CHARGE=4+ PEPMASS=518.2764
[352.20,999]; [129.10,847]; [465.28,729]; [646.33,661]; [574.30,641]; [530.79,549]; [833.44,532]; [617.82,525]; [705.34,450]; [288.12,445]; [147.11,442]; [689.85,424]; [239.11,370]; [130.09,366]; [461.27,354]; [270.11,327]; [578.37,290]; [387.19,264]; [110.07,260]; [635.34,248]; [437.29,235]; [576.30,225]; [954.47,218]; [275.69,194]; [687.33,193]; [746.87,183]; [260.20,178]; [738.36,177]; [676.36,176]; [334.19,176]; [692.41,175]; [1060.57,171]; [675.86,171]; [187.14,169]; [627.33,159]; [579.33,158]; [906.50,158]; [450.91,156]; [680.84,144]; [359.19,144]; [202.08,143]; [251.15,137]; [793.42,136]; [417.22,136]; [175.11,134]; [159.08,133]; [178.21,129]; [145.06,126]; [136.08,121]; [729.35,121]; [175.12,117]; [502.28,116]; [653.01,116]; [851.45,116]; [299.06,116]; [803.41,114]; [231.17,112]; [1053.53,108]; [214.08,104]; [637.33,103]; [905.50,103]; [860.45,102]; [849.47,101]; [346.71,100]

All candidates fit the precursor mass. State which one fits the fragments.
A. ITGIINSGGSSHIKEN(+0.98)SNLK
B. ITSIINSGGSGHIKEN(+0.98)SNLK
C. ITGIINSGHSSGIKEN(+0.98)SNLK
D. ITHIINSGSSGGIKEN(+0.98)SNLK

D = ITHIINSGSSGGIKEN(+0.98)SNLK.

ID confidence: strong
Other contenders: ITHIINSGSSGGIKENSN(+0.98)LK - very weak
Ions assigned (top candidate): 147.11: y1, 260.20: y2, 461.27: y4, 576.30: y5, 705.34: y6, 833.44: y7, 417.22: y7^2+, 502.28: y9^2+, 1060.57: y10, 530.79: y10^2+, 574.30: y11^2+, 617.82: y12^2+, 646.33: y13^2+, 689.85: y14^2+, 746.87: y15^2+, 803.41: y16^2+, 653.01: y19^3+, 352.20: b3, 465.28: b4, 578.37: b5, 692.41: b6, 346.71: b6^2+, 129.10: y1-H2O, 130.09: y1-NH3, 687.33: y6-H2O, 637.33: y13-H2O^2+, 680.84: y14-H2O^2+, 738.36: y15-NH3^2+, 334.19: b3-H2O, 187.14: a2, 437.29: a4, 145.06: internal SG, 202.08: internal NS, 239.11: internal TH, 251.15: internal HI, 110.07: imm. H